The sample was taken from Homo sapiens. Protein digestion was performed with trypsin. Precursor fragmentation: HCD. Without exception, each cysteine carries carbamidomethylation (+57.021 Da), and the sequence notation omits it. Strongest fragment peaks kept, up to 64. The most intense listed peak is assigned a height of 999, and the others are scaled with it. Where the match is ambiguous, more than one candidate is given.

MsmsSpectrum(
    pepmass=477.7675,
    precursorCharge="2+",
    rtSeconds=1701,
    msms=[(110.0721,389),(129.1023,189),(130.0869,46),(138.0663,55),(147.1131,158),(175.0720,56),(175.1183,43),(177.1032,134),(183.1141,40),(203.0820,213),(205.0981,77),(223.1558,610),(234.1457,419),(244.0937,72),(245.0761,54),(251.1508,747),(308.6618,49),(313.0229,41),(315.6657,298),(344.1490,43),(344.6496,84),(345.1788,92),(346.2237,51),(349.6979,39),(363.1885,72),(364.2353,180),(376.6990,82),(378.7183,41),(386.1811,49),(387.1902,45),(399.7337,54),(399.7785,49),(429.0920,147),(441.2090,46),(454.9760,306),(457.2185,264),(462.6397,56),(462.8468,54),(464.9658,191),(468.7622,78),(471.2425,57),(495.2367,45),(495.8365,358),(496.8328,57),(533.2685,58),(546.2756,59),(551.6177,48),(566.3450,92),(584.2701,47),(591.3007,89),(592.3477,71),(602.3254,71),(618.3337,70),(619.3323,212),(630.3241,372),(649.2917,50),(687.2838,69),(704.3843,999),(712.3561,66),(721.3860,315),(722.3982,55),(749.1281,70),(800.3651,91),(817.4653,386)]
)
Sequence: HILIN[Deamidated]ESK
Match confidence: almost certain, 99%
Mods: deamidation on N5
Molecular formula: C42H71N11O14
Mass error: +2.4 ppm
Explained intensity: 53%
Bond coverage: 6 of 7
Protein: Trafficking protein particle complex subunit 8 (TRAPPC8, Q9Y2L5)
Residues: 626-633
Taxon: Homo sapiens
Precursor neutral mass: 953.520 Da
Residues whose order the peaks leave open: I4-N5
Assigned peaks:
ion	m/z
immonium H	110.0721
y1-H2O	129.1023
y1-NH3	130.0869
y1	147.1131
a2	223.1558
y2	234.1457
int(N[Deamidated]E)	245.0761
b2	251.1508
y3-H2O	345.1788
b3-H2O	346.2237
y3	363.1885
b3	364.2353
p-H2O^2	468.7622
int(LIN[Deamidated]E)	471.2425
y5	591.3007
b5	592.3477
y6	704.3843
b6	721.3860
y7	817.4653